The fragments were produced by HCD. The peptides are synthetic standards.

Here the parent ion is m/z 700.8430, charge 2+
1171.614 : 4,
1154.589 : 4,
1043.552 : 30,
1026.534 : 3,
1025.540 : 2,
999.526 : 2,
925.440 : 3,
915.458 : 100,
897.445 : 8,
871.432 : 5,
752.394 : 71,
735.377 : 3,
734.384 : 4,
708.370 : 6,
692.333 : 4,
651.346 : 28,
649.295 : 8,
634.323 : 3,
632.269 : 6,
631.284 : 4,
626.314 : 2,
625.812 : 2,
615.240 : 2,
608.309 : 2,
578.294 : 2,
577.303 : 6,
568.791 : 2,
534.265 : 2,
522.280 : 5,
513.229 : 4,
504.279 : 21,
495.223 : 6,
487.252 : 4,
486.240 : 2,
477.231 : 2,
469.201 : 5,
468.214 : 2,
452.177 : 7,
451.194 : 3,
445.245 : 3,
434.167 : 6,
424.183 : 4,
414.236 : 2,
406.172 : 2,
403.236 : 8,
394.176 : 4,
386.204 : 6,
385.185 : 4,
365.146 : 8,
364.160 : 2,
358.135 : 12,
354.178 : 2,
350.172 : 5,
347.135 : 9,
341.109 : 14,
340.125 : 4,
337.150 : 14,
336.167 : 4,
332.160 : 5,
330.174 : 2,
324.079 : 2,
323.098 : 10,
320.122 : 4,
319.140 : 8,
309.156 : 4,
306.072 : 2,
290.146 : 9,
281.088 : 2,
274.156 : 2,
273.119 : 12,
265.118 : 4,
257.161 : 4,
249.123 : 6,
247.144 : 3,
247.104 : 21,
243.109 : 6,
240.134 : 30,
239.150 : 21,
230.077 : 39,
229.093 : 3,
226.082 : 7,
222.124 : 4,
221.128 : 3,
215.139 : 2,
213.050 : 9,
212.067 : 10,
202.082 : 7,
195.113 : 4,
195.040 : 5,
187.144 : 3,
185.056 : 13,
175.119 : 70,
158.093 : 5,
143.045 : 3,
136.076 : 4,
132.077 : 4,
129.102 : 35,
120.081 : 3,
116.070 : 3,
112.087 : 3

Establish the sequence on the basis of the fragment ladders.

The 2+ precursor at m/z 700.8430 corresponds to a neutral mass of 1399.671 Da.

y series, reading in from the C-terminus, initial value water plus a proton (19.018):
y1 175.119: +156.101 = R
y2 290.146: +115.027 = D
y4 504.279: +214.133 = perhaps L/I + T (order unknown)
y5 651.346: +147.067 = F
y6 752.394: +101.048 = T
y7 915.458: +163.064 = Y
y8 1043.552: +128.094 = K
y9 1171.614: +128.062 = Q
Gap from the last y ion to MH+: 229.06 = perhaps D + N (order unknown)

b-ion ladder, read starting at the N-terminus, from a single proton (1.007):
b2 230.077: +229.070 = perhaps D + N (order unknown)
b3 358.135: +128.058 = Q
b5 649.295: +291.160 = perhaps K + Y (order unknown)

Reading, N- to C-terminus: {229.070}QKYTF{214.133}DR (unresolved stretches are given as masses).

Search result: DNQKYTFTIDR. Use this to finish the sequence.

The gap of 229.070 is DN, calculated 229.070.
The gap of 214.133 is TI, calculated 214.132.
Whole peptide: calculated 1399.673 Da, measured 1399.671.

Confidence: high
Ions assigned: 175.119 [y1] | 290.146 [y2] | 504.279 [y4] | 651.346 [y5] | 752.394 [y6] | 915.458 [y7] | 1043.552 [y8] | 522.280 [y8(2+)] | 1171.614 [y9] | 230.077 [b2] | 358.135 [b3] | 649.295 [b5] | 158.093 [y1-NH3] | 273.119 [y2-NH3] | 386.204 [y3-NH3] | 487.252 [y4-NH3] | 634.323 [y5-NH3] | 734.384 [y6-H2O] | 897.445 [y7-H2O] | 1025.540 [y8-H2O] | 1026.534 [y8-NH3] | 1154.589 [y9-NH3] | 577.303 [y9-H2O(2+)] | 212.067 [b2-H2O] | 213.050 [b2-NH3] | 340.125 [b3-H2O] | 341.109 [b3-NH3] | 469.201 [b4-NH3] | 631.284 [b5-H2O] | 632.269 [b5-NH3] | 202.082 [a2] | 692.333 [p-NH3(2+)] | 187.144 [internal-TI-CO] | 215.139 [internal-TI] | 221.128 [internal-TF-CO] | 243.109 [internal-NQ] | 249.123 [internal-TF] | 257.161 [internal-QK] | 265.118 [internal-YT] | 332.160 [internal-TFT-H2O] | 350.172 [internal-TFT] | 477.231 [internal-FTID] | 534.265 [internal-NQKY] | 112.087 [imm. R-NH3] | 120.081 [imm. F] | 136.076 [imm. Y]